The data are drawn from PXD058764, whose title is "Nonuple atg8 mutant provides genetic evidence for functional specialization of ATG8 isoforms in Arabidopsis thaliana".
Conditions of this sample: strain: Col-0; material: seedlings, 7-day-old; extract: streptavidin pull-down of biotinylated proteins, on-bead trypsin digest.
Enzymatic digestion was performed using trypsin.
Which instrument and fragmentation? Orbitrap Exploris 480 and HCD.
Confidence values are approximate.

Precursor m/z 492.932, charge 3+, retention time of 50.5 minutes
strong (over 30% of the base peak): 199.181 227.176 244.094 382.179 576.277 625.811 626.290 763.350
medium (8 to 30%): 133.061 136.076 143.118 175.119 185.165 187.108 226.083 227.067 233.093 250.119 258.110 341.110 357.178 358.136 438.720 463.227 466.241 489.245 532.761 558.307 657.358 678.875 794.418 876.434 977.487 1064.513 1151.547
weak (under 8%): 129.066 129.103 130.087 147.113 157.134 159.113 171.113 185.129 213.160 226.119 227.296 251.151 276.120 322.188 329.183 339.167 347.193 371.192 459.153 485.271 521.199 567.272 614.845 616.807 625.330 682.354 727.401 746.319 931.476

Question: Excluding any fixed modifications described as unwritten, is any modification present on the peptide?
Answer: No, nothing to report.

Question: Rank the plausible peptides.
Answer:
1) LLVSSTIHYSNSR | 0.99

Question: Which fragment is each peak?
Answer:
175.119 → y1
463.227 → y4
626.290 → y5
763.350 → y6
382.179 → y6 2+
876.434 → y7
438.720 → y7 2+
977.487 → y8
489.245 → y8 2+
1064.513 → y9
532.761 → y9 2+
1151.547 → y10
576.277 → y10 2+
625.811 → y11 2+
682.354 → y12 2+
227.176 → b2
746.319 → y6-NH3
567.272 → y10-H2O 2+
616.807 → y11-H2O 2+
199.181 → a2
159.113 → internal-VS-CO
185.165 → internal-LV-CO
187.108 → internal-VS
213.160 → internal-LV
251.151 → internal-IH
258.110 → internal-SST-H2O
276.120 → internal-SST
136.076 → immonium Y

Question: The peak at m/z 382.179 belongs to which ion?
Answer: What appears at m/z 382.179 is y6 2+, namely the last 6 residues (HYSNSR), charge 2+.